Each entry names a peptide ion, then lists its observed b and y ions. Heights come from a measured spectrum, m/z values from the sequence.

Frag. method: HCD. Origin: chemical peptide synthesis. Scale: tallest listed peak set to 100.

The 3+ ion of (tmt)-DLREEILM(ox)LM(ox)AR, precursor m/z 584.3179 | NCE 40
175.119[51] (y1)
246.156[12] (y2)
307.695[16] (b3^2)
345.197[100] (b1)
372.216[11] (b4^2)
393.191[2] (y3)
436.737[49] (b5^2)
458.281[9] (b2)
493.279[26] (b6^2)
506.276[5] (y4)
549.821[41] (b7^2)
623.339[17] (b8^2)
653.311[2] (y5)
679.881[5] (b9^2)
703.878[2] (y11^2)
1098.636[2] (b7)

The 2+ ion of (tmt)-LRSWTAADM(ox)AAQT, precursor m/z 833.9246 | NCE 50
120.066[18] (y1)
248.124[1] (y2)
343.254[26] (b1)
472.779[23] (b6^2)
499.355[12] (b2)
508.298[19] (b7^2)
565.811[100] (b8^2)
586.387[4] (b3)
772.467[2] (b4)
873.514[6] (b5)
944.552[7] (b6)
1015.589[4] (b7)
1130.616[19] (b8)

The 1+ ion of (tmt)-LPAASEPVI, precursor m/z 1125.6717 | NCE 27
231.170[5] (y2)
328.223[16] (y3)
343.254[79] (b1)
440.307[4] (b2)
457.266[3] (y4)
511.344[20] (b3)
582.381[34] (b4)
669.413[22] (b5)
783.425[40] (y8)
798.456[100] (b6)
895.509[2] (b7)
994.577[8] (b8)

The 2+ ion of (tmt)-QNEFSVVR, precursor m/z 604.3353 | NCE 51
175.119[100] (y1)
274.187[11] (y2)
358.229[47] (b1)
373.256[5] (y3)
460.288[6] (y4)
472.272[54] (b2)
601.314[84] (b3)
607.356[10] (y5)
736.399[2] (y6)
748.383[25] (b4)
835.415[12] (b5)
850.442[2] (y7)